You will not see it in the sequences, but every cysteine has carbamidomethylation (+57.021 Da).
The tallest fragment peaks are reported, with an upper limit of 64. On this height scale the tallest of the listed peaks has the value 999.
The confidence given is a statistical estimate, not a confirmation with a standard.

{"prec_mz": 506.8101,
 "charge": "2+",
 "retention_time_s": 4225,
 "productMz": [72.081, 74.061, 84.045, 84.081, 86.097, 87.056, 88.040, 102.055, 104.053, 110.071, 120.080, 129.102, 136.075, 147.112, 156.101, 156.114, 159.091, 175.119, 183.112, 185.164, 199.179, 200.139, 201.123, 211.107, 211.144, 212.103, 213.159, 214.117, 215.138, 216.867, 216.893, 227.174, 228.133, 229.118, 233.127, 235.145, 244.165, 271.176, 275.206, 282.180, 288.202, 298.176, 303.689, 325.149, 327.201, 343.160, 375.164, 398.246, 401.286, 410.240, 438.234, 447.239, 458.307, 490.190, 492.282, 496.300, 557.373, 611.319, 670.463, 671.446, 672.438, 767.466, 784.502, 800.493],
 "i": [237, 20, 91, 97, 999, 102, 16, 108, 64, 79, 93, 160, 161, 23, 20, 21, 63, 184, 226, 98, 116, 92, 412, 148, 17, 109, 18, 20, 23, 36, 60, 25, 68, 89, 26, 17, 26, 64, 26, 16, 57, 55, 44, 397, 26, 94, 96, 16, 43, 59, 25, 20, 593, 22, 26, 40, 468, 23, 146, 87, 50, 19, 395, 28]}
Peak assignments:
m/z 175.119: y1
m/z 288.202: y2
m/z 401.286: y3
m/z 458.307: y4
m/z 557.373: y5
m/z 670.463: y6
m/z 784.502: y7
m/z 229.118: b2
m/z 343.160: b3
m/z 271.176: y2-NH3
m/z 211.107: b2-H2O
m/z 325.149: b3-H2O
m/z 438.234: b4-H2O
m/z 102.055: a1
m/z 201.123: a2
m/z 185.164: int LV-CO
m/z 199.179: int II-CO
m/z 200.139: int NL-CO
m/z 213.159: int LV
m/z 214.117: int VN
m/z 227.174: int II
m/z 228.133: int NL
m/z 327.201: int VNL
m/z 72.081: imm(V)
m/z 84.045: imm(E-H2O)
m/z 86.097: imm(L/I)
m/z 87.056: imm(N)
Candidate peptides:
#1 EVNLVGIIR: 99%
Modified residues: none | Elemental formula: C45H81N13O13 | Monoisotopic mass: 1011.6077 Da | Intensity explained: 72% | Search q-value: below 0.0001 | Protein: Uncharacterized RNA methyltransferase SMU_1779c (SMU_1779c, Q8DSK3) | Organism: Streptococcus mutans | Stretches of unproven order: E1-V2

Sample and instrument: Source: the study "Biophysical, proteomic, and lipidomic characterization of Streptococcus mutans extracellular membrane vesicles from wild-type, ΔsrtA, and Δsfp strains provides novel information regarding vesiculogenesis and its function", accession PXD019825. The sample analysed here came from Streptococcus mutans serotype C. Experimental condition: material: cytoplasmic membrane; medium: Terleckyj defined medium; genotype: wild type. Peptides were generated by digestion with trypsin. Instrument | Q Exactive HF.